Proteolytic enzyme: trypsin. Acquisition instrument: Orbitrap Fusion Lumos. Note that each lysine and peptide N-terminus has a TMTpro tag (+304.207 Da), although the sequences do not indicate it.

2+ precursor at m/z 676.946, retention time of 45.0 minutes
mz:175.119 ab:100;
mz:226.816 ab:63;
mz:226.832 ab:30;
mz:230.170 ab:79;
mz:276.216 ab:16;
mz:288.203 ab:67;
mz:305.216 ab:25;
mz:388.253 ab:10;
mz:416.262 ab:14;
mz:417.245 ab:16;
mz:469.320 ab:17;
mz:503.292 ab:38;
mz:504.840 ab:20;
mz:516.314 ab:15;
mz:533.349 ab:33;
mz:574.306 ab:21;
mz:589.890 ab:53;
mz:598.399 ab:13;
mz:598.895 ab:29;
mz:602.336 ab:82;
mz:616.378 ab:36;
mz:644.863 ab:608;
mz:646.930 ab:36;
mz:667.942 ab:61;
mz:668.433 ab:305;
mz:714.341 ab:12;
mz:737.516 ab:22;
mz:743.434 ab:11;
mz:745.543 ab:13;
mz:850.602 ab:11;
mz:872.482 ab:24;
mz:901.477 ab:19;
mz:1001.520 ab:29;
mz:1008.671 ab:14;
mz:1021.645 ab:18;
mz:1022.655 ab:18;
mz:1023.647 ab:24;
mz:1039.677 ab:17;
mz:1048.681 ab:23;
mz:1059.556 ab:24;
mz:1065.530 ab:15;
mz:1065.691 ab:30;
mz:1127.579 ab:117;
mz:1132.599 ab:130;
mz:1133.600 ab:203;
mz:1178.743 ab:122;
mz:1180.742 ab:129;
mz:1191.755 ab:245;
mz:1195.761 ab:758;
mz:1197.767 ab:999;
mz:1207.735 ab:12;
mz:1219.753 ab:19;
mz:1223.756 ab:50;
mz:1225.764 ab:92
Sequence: KISAGIR
Match probability: 99%
Modified residues: only the fixed ones | Molecular formula: C48[13C]14H111N13[15N]4O15 | Share of listed intensity explained: 17% | Bond coverage: 6 of 6 | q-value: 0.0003 | Order not fixed by the main ion series: none
Assigned peaks: y(1) 175.12 | y(2) 288.20 | y(4) 416.26 | y(5) 503.29 | y(6) 616.38 | b(1) 737.52 | b(2) 850.60 | b(4) 1008.67 | b(4)++ 504.84 | b(5) 1065.69 | b(5)++ 533.35 | b(6)++ 589.89 | precursor-H2O++ 667.94 | precursor-NH3++ 668.43 | tag ion 305.22